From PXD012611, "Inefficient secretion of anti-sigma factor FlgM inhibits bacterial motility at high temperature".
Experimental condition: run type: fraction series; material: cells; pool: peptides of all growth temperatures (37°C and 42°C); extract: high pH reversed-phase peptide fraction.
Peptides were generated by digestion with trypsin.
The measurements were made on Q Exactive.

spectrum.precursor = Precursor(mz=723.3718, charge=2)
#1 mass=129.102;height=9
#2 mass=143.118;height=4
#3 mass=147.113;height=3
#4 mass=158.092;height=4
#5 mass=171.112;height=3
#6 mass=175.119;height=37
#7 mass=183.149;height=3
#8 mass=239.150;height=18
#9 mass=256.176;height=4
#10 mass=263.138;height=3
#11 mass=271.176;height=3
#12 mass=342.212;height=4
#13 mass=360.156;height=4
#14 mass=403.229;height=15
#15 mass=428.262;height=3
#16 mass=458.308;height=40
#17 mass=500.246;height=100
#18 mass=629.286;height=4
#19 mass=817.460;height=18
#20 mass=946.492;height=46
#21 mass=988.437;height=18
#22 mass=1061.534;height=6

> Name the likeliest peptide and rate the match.
VREN(+0.98)EPFDVALR
Reliability: very strong, 99%

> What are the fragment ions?
175.119	y1
458.308	y4
817.460	y7
946.492	y8
1061.534	y9
256.176	b2
500.246	b4
629.286	b5
988.437	b8
158.092	y1-NH3
271.176	y2-NH3
342.212	y3-NH3
239.150	b2-NH3
143.118	int VA-CO
171.112	int VA
360.156	int PFD

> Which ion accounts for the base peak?
What appears at m/z 500.246 is b4, namely the first 4 residues (VREN), charge 1+.

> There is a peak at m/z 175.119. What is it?
Peak at m/z 175.119, assigned y1: the last residue (R), charge 1+.